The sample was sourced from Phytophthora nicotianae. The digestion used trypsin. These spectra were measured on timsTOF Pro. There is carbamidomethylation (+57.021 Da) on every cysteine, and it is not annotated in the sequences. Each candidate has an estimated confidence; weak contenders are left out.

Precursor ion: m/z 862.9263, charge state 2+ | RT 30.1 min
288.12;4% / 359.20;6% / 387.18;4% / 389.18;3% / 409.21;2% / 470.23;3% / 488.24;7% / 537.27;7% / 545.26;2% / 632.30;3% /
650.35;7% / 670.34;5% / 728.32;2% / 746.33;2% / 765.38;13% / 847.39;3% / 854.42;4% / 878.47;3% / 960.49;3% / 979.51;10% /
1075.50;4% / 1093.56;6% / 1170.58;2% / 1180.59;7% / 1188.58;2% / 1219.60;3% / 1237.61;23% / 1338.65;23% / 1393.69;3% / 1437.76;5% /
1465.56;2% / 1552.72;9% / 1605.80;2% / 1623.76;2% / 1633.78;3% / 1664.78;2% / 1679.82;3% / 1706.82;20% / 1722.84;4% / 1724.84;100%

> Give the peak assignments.
409.21 y3, 537.27 y5, 650.35 y6, 765.38 y7, 878.47 y8, 979.51 y9, 1093.56 y10, 1180.59 y11, 1237.61 y12, 1338.65 y13, 288.12 b3, 387.18 b4, 488.24 b5, 545.26 b6, 746.33 b8, 847.39 b9, 1075.50 b11, 1188.58 b12, 1219.60 y12-H2O, 1605.80 y16-H2O, 470.23 b5-H2O, 728.32 b8-H2O, 1170.58 b12-H2O, 359.20 a4, 854.42 prec-NH3++, 1724.84 prec

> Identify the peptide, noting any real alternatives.
* TAN(+0.98)VTGSNTLDLGADFK [good, 95%]

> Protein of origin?
Lipid-binding serum glycoprotein N-terminal domain-containing protein (L914_04475, W2HC04), residues 103 to 119; the same sequence is also encoded elsewhere (other genes: 1).

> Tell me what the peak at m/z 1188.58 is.
The ion b12 accounts for m/z 1188.58: the first 12 residues (TANVTGSNTLDL), charge 1+.

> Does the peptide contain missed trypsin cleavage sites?
No missed cleavages.